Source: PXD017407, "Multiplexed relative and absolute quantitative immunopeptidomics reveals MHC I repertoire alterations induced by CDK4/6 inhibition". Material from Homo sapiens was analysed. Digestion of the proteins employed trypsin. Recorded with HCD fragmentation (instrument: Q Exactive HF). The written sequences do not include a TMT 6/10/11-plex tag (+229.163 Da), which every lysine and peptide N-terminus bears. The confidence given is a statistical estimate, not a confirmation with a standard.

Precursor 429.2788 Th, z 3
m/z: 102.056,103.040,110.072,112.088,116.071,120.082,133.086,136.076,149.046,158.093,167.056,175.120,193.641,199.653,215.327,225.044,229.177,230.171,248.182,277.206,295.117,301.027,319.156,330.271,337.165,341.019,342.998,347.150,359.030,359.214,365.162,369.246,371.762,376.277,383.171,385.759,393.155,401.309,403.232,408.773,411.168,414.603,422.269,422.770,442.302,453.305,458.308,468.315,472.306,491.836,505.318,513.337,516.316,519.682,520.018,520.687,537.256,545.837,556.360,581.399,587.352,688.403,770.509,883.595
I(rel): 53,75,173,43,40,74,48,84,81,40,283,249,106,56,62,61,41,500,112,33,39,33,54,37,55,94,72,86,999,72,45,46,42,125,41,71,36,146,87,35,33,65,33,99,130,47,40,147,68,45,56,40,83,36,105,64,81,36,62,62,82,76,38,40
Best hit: RVITALVER [almost certain, 99%]
PTMs: only the fixed ones
Calculated mass: 1284.8081 Da
Precursor error: +5.1 ppm
Backbone bonds with an ion: 7 of 8
Organism: Homo sapiens
Peptide ends: one end was not made by the enzyme
Fragment assignments:
- 175.120: y1
- 403.232: y3
- 516.316: y4
- 587.352: y5
- 688.403: y6
- 193.641: b1^2+
- 770.509: b5
- 385.759: b5^2+
- 883.595: b6
- 442.302: b6^2+
- 491.836: b7^2+
- 556.360: b8^2+
- 158.093: y1-NH3
- 468.315: b2-NH3
- 581.399: b3-NH3
- 102.056: immonium E
- 112.088: immonium R-NH3
- 230.171: intact tag